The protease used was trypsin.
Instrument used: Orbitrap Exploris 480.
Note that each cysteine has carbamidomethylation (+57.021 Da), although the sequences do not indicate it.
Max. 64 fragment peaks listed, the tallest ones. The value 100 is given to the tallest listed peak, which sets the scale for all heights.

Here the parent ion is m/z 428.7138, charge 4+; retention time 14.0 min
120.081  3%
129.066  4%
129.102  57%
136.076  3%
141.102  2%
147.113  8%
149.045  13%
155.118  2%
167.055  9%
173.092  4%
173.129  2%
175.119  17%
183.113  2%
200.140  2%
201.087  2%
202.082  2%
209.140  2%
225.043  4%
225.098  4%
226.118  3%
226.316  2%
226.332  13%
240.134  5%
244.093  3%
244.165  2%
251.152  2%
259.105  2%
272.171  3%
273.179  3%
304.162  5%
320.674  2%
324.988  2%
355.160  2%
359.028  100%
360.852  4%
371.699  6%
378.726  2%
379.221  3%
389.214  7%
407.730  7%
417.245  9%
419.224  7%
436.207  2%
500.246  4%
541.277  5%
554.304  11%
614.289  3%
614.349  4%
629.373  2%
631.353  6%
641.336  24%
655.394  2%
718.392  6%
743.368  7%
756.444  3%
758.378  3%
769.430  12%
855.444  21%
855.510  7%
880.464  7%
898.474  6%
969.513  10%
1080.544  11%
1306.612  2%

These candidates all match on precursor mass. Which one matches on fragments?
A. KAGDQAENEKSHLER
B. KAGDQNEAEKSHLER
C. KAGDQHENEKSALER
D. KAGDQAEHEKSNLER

B; KAGDQNEAEKSHLER.

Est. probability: 0.99
Fragment assignments: 120.081 -> b3-H2O++, 175.119 -> y1, 183.113 -> b2-NH3, 200.140 -> b2, 240.134 -> b3-NH3, 244.093 -> internal AGD, 304.162 -> y2, 355.160 -> b4-NH3, 417.245 -> y3, 500.246 -> b5, 554.304 -> y4, 614.289 -> b6, 641.336 -> y5, 769.430 -> y6, 880.464 -> y7-H2O, 898.474 -> y7, 969.513 -> y8, 1080.544 -> y9-H2O